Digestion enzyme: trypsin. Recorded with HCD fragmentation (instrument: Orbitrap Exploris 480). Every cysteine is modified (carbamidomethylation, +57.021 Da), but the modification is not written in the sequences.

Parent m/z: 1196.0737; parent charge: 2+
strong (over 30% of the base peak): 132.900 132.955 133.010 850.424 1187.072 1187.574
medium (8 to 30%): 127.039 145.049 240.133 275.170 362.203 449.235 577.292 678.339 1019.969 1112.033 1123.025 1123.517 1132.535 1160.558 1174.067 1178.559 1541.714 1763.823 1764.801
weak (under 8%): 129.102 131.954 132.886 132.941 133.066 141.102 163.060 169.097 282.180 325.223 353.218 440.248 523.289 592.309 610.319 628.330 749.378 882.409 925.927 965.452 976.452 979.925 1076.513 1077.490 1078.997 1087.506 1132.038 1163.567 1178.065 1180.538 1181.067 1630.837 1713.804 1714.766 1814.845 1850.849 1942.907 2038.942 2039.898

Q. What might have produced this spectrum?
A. APALSTSPSGGRENTDTATQSSGAK - 0.99

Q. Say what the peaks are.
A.
ion	m/z
y3	275.170
y4	362.203
y5	449.235
y6	577.292
y7	678.339
y8	749.378
y9	850.424
y10	965.452
y12	1180.538
y18	1763.823
y18^2	882.409
y19	1850.849
y19^2	925.927
y20^2	976.452
y21	2038.942
y21^2	1019.969
y22^2	1076.513
y23^2	1112.033
y24^2	1160.558
b2	169.097
b3	240.133
b4	353.218
b5	440.248
b7	628.330
b16	1541.714
b18	1713.804
b19	1814.845
b20	1942.907
b23^2	1087.506
b24^2	1123.025
y1-18	129.102
b6-18	523.289
b7-18	610.319
b23-17^2	1078.997
a2	141.102
a4	325.223
precursor-18^2	1187.072
internal-PAL	282.180
b24^2 13C	1123.517
precursor-18^2 13C	1187.574

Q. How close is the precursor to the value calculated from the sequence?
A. With a calculated m/z of 1196.0728, the error comes to +0.8 ppm.